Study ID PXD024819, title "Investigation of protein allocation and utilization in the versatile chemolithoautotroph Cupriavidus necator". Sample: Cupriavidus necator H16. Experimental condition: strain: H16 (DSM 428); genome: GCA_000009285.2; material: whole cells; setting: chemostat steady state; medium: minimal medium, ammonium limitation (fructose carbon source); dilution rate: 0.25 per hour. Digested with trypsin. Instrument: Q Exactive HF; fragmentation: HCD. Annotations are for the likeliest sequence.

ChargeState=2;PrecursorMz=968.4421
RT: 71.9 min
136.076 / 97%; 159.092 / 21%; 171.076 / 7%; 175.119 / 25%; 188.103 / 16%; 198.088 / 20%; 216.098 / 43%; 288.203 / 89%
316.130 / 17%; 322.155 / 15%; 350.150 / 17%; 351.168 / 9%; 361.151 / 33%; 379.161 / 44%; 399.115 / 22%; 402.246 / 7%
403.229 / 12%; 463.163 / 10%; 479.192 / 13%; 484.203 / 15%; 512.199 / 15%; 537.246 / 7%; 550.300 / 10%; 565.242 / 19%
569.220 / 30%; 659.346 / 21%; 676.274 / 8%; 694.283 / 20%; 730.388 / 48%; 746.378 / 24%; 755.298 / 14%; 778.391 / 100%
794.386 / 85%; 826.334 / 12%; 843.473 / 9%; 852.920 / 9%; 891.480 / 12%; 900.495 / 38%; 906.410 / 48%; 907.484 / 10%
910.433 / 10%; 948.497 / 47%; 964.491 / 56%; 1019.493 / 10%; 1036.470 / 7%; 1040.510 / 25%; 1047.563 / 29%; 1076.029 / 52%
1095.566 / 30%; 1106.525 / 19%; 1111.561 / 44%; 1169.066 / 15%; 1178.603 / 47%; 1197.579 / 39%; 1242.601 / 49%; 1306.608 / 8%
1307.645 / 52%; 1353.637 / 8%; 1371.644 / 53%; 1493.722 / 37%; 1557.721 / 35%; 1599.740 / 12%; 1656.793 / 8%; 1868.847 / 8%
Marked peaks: Imm-Y (136.08), Imm-W (159.09), y1+ (175.12), a2+ (188.10), b2-H2O+ (198.09), b2+ (216.10), y2+ (288.20), int. WE (316.13), int. YW-CO (322.16), int. YW (350.15), a3+ (351.17), b3-H2O+ (361.15), b3+ (379.16), y3+ (403.23), int. YWE (479.19), a4+ (537.25), y4+ (550.30), b4+ (565.24), b5-H2O+ (676.27), b5+ (694.28), y6-CH4SO+ (730.39), y6+ (794.39), y7-CH4SO+ (843.47), y8-CH4SO+ (900.50), y8+ (964.49), y9-CH4SO+ (1047.56), y9+ (1111.56), y10-CH4SO+ (1178.60), y10+ (1242.60), y11-CH4SO+ (1307.65), y11-H2O+ (1353.64), y11+ (1371.64), y12-CH4SO+ (1493.72), y12+ (1557.72), y13-CH4SO+ (1656.79)
Sequence: NTYWEMFGLPM[Oxidation]FDLR
Certainty: 0.65
Other candidates: NTYWEM[Oxidation]FGLPMFDLR (0.30)
The fragments leave the site open.